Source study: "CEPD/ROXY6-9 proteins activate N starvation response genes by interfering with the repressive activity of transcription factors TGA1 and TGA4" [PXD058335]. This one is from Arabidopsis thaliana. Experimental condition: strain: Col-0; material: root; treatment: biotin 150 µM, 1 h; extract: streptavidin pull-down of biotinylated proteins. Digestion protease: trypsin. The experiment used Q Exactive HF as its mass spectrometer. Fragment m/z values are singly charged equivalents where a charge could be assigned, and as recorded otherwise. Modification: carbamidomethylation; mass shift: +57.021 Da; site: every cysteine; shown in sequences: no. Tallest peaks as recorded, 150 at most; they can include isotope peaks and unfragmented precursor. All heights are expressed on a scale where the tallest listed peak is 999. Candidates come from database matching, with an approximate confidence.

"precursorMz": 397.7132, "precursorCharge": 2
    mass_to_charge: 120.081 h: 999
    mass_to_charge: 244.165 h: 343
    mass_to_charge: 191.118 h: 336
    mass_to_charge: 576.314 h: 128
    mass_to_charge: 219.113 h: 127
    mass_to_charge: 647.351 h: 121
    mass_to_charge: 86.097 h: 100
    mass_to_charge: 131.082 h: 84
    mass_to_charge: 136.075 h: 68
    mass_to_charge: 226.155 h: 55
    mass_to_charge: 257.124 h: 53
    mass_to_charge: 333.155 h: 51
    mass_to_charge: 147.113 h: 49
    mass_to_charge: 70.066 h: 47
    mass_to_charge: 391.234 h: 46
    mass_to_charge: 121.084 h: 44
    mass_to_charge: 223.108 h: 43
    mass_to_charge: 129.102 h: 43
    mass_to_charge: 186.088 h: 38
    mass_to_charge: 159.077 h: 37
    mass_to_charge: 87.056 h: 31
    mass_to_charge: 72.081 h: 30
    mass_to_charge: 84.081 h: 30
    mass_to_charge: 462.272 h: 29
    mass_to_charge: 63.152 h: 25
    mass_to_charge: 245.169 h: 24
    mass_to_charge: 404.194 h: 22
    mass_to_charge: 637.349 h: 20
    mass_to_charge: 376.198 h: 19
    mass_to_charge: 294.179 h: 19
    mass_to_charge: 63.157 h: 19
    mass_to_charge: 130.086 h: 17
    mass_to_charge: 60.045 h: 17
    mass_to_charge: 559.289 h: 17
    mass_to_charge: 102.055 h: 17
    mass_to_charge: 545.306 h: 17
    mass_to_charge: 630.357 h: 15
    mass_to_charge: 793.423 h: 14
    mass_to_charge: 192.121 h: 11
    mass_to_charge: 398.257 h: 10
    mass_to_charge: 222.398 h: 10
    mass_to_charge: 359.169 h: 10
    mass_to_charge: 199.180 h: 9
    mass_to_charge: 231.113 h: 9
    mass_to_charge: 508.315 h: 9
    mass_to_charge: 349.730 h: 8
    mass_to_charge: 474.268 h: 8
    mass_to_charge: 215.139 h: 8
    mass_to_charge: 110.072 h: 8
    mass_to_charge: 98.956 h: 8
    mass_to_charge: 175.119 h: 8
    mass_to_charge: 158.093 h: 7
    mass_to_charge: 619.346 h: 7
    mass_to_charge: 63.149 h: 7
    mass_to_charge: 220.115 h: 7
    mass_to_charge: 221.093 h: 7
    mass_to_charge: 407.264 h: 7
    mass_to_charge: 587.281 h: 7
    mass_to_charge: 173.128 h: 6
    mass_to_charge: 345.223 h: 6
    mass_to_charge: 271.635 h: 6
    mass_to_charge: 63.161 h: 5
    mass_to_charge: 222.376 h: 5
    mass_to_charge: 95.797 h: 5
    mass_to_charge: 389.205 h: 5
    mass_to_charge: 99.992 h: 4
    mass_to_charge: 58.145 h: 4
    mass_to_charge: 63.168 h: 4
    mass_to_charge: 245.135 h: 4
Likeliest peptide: FANAFPK (prob. 0.99)
Modifications: none | Elemental formula: C39H55N9O9 | Matched intensity: 79% | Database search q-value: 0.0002 | Order not shown by the fragments: none
Peak annotations:
147.113 → y1
244.165 → y2
391.234 → y3
462.272 → y4
576.314 → y5
647.351 → y6
219.113 → b2
333.155 → b3
404.194 → b4
129.102 → y1-H2O
130.086 → y1-NH3
226.155 → y2-H2O
559.289 → y5-NH3
191.118 → a2
376.198 → a4
158.093 → AN-CO internal
186.088 → AN internal
257.124 → ANA internal
70.066 → Imm-P
84.081 → Imm-K-NH3
87.056 → Imm-N
120.081 → Imm-F
121.084 → Imm-F isotope
192.121 → a2 isotope
220.115 → b2 isotope
245.169 → y2 isotope